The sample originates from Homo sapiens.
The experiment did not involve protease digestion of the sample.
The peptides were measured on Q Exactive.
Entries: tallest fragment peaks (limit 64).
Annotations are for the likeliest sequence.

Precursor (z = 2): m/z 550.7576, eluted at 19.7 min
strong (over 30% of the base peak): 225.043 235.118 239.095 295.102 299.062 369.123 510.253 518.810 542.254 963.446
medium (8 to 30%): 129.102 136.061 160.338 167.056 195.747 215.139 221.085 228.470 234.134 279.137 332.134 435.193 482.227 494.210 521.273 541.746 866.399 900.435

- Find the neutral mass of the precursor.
  The expression (m/z − 1.00728) × 2 evaluates to 1099.501 Da.

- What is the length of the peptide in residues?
  A total of 9 residues.

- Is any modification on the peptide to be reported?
  Yes, the peptide carries oxidation on M8.

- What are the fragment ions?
  215.139: y2-CH4SO
235.118: b2
279.137: y2
332.134: b3-H2O
482.227: y8²⁺
521.273: y4
541.746: precursor-H2O²⁺
866.399: y7
963.446: y8

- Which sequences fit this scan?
  HPDETKNM[Oxidation]L, probability 0.98

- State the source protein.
  Aromatase (CYP19A1, P11511), residues 480 to 488.

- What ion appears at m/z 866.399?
  The peak at m/z 866.399 comes from y7, that is, the last 7 residues (DETKNML), charge 1+.

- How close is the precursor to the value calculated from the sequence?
  The error is +3.5 ppm, given a calculated m/z of 550.7557.

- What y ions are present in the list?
  y2, y4, y7 and y8.